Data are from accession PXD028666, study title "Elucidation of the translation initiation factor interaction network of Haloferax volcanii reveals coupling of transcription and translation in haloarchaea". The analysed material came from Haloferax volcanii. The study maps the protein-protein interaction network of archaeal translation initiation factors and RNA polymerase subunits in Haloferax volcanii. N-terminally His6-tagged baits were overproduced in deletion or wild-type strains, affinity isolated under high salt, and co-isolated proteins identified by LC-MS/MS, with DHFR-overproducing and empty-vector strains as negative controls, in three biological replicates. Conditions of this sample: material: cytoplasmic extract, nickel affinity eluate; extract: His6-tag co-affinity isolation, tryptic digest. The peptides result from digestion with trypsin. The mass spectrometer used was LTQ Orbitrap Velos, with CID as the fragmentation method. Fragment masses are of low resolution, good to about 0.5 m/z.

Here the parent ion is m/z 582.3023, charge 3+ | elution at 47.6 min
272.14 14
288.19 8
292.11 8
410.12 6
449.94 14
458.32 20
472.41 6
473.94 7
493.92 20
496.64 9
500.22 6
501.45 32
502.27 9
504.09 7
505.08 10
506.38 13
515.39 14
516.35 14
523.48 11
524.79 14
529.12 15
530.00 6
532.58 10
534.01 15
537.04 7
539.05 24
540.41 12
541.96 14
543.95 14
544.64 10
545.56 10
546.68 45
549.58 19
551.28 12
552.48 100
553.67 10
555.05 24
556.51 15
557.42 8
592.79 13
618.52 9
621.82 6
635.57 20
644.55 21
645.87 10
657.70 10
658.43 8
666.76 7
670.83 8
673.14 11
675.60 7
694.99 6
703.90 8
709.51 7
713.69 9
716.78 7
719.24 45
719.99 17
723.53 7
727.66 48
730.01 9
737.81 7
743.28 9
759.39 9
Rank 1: YQLGREPAATTVGEPR
Certainty: almost certain, 99%
Modified residues: none; Molecular formula: C75H121N23O25; Monoisotopic mass: 1743.8904 Da; Precursor mass error: -3.0 ppm; Matched intensity: 18%; Cleavages seen: 7 of 15; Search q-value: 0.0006; From protein: Small ribosomal subunit protein eS8 (rps8e, A0A558GDU6); Taxon: Haloferax volcanii
Labelled peaks:
272.14 14 y2+
288.19 8 n/a
292.11 8 b2+
410.12 6 n/a
449.94 14 n/a
458.32 20 y4+ or b8++
472.41 6 n/a
473.94 7 n/a
493.92 20 b9++
496.64 9 n/a
500.22 6 n/a
501.45 32 n/a
502.27 9 n/a
504.09 7 n/a
505.08 10 n/a
506.38 13 n/a
515.39 14 n/a
516.35 14 n/a
523.48 11 n/a
524.79 14 n/a
529.12 15 n/a
530.00 6 n/a
532.58 10 n/a
534.01 15 n/a
537.04 7 n/a
539.05 24 n/a
540.41 12 n/a
541.96 14 n/a
543.95 14 n/a
544.64 10 n/a
545.56 10 n/a
546.68 45 n/a
549.58 19 n/a
551.28 12 n/a
552.48 100 n/a
553.67 10 n/a
555.05 24 n/a
556.51 15 n/a
557.42 8 n/a
592.79 13 n/a
618.52 9 n/a
621.82 6 n/a
635.57 20 n/a
644.55 21 b12++
645.87 10 n/a
657.70 10 n/a
658.43 8 y6+
666.76 7 n/a
670.83 8 y13++
673.14 11 b13++
675.60 7 n/a
694.99 6 n/a
703.90 8 n/a
709.51 7 n/a
713.69 9 n/a
716.78 7 n/a
719.24 45 n/a
719.99 17 n/a
723.53 7 n/a
727.66 48 y14++
730.01 9 n/a
737.81 7 n/a
743.28 9 n/a
759.39 9 y7+